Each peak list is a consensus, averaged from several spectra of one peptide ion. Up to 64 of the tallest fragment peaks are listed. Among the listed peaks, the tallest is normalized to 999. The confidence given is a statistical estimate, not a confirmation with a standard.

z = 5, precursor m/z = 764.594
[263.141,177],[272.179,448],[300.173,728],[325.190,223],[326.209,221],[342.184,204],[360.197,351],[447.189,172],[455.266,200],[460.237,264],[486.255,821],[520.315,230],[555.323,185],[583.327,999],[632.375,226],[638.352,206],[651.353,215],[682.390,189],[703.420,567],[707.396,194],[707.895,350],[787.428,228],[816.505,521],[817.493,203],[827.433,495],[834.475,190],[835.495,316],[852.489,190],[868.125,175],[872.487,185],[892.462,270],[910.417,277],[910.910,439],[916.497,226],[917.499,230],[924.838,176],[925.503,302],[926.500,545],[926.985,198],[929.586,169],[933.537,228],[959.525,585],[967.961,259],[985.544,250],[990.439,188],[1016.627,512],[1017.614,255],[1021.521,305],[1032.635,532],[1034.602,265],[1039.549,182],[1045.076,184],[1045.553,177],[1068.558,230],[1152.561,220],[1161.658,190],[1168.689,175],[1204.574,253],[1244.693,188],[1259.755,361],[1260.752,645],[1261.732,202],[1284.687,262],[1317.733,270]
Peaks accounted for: 632.375 y5 | 703.420 y6 | 816.505 y7 | 929.586 y8 | 1016.627 y9 | 1034.602 y18++ | 868.125 y23+++ | 925.503 y25+++ | 300.173 b2 | 486.255 b3 | 916.497 b7 | 1045.553 b8 | 272.179 a2 | 360.197 int. YPV | 447.189 int. PYGE | 917.499 b7 M+1 | 1017.614 y9 M+1
Peptide call: LWWIPYGETADQGAYVHYPVDDLLSILALESKR [0.90]
Modifications: none
Theoretical neutral mass: 3817.9356 Da
Protein: 4-alpha-glucanotransferase (malQ, P15977)
Position in protein: 456-488
Residues whose order the peaks leave open: L1-W2, I4-G7, T9-A10, D11-Y15, V16-L24, L29-R33

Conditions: Sample species: Escherichia coli. Peptide fragmentation: HCD.